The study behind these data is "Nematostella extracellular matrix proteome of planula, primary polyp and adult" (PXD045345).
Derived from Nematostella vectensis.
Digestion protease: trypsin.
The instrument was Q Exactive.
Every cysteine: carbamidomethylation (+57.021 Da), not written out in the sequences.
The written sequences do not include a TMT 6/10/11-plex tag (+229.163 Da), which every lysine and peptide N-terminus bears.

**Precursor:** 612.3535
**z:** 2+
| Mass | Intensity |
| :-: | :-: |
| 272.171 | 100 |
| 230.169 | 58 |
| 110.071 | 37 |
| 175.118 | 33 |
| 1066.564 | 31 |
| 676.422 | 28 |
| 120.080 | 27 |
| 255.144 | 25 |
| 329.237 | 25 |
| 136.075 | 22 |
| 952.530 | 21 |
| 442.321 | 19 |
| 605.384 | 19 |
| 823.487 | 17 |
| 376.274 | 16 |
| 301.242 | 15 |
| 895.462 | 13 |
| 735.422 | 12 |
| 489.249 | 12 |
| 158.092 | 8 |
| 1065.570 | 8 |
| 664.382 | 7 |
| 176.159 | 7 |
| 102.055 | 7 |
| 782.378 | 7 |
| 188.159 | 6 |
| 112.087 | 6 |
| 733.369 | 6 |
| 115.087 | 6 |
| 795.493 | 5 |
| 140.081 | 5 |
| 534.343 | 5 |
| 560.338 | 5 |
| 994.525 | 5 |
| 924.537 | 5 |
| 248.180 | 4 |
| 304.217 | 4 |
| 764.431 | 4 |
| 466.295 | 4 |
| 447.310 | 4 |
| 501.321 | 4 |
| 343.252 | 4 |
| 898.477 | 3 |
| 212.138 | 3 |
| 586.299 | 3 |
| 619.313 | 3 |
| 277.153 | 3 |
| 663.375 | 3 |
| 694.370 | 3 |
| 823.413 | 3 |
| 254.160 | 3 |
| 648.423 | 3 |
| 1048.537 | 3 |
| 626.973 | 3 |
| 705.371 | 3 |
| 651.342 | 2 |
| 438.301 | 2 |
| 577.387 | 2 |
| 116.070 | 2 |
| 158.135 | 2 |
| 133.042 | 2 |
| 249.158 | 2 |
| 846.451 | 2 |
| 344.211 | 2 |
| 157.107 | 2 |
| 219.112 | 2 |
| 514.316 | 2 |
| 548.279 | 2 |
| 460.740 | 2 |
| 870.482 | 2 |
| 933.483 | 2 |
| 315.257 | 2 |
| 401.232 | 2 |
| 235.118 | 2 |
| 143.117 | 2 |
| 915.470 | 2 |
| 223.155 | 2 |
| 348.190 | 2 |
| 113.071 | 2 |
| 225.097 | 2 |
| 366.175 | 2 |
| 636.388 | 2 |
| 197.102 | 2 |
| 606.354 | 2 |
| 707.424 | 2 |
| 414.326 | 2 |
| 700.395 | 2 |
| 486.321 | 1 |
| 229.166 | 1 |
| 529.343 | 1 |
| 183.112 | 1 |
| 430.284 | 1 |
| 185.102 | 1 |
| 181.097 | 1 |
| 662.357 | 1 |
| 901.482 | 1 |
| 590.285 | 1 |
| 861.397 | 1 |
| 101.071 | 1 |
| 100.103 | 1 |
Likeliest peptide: VLYAFEPR (very strong)
Modifications: only the fixed ones
Mass error: +0.9 ppm
Bond coverage: 7 of 7
Order not shown by the fragments: none
Identified fragments: 175.12 -> y1+; 272.17 -> y2+; 548.28 -> y4+; 619.31 -> y5+; 782.38 -> y6+; 895.46 -> y7+; 329.24 -> b1+; 442.32 -> b2+; 605.38 -> b3+; 676.42 -> b4+; 823.49 -> b5+; 952.53 -> b6+; 157.11 -> y1-H2O+; 158.09 -> y1-NH3+; 254.16 -> y2-H2O+; 255.14 -> y2-NH3+; 301.24 -> a1+; 414.33 -> a2+; 577.39 -> a3+; 648.42 -> a4+; 795.49 -> a5+; 924.54 -> a6+; 219.11 -> int AF; 249.16 -> int LY-CO; 277.15 -> int LY; 348.19 -> int LYA; 102.06 -> imm(E); 112.09 -> imm(R-NH3); 120.08 -> imm(F); 136.08 -> imm(Y); 230.17 -> tag ion